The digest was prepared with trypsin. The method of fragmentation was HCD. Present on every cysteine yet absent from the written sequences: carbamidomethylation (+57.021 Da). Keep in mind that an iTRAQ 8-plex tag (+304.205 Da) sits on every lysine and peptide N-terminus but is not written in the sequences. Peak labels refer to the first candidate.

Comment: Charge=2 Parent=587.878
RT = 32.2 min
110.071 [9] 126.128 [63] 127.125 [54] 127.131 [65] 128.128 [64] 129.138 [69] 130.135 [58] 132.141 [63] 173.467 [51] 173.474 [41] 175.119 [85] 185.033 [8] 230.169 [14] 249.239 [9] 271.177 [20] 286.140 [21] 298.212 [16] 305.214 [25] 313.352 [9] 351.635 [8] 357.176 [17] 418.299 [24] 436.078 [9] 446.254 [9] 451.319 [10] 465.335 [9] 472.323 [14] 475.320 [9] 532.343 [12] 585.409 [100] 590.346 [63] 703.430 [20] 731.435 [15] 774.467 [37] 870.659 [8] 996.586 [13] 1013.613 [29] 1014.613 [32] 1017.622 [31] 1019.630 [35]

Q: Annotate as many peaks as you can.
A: 175.119 (y1), 271.177 (y2-NH3), 286.140 (internal GDL), 298.212 (internal LAL), 305.214 (intact tag), 357.176 (internal GDLA), 418.299 (b1), 472.323 (y4), 475.320 (b2), 585.409 (y5), 590.346 (b3), 703.430 (b4), 774.467 (b5)

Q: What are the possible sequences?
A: LGDLALLR
Posterior probability: 0.99

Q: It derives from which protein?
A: Protein SSD1 (SSD1, P24276), residues 902 to 909.

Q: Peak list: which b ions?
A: b1, b2, b3, b4 and b5.

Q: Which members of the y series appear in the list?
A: y1, y4 and y5.